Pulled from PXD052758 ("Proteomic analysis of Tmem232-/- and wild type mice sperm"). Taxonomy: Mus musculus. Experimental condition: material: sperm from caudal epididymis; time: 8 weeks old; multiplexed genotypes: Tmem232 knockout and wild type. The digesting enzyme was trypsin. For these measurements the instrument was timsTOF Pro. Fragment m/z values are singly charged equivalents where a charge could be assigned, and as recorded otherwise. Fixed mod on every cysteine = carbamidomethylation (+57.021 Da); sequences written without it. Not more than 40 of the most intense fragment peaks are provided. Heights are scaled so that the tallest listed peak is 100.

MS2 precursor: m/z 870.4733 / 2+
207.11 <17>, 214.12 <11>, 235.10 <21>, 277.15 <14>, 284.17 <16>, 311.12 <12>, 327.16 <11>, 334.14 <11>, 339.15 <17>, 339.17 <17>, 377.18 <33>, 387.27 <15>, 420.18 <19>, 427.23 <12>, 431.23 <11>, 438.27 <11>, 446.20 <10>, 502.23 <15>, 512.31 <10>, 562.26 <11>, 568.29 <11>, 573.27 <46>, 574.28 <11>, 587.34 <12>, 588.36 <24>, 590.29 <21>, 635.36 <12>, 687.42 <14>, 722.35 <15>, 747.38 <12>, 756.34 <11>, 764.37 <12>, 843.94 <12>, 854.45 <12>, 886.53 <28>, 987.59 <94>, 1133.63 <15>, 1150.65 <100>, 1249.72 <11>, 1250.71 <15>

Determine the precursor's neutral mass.
Subtract 1.00728 from the m/z and multiply the result by 2: 1738.932 Da.

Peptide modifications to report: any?
None to report.

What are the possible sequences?
AYAANVYTTVVAELVR (99%)

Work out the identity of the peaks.
387.27  y3
587.34  y5
886.53  y8
987.59  y9
1150.65  y10
1249.72  y11
235.10  b2
377.18  b4
590.29  b6
1133.63  y10-17
573.27  b6-17
207.11  a2
214.12  internal NV

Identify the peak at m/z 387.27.
Peak at m/z 387.27, assigned y3: the last 3 residues (LVR), charge 1+.

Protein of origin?
Epididymis-specific alpha-mannosidase (Man2b2, O54782), residues 51 to 66.

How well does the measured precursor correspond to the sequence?
+3.8 ppm, based on a calculated m/z of 870.4700.

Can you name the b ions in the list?
b2, b4 and b6.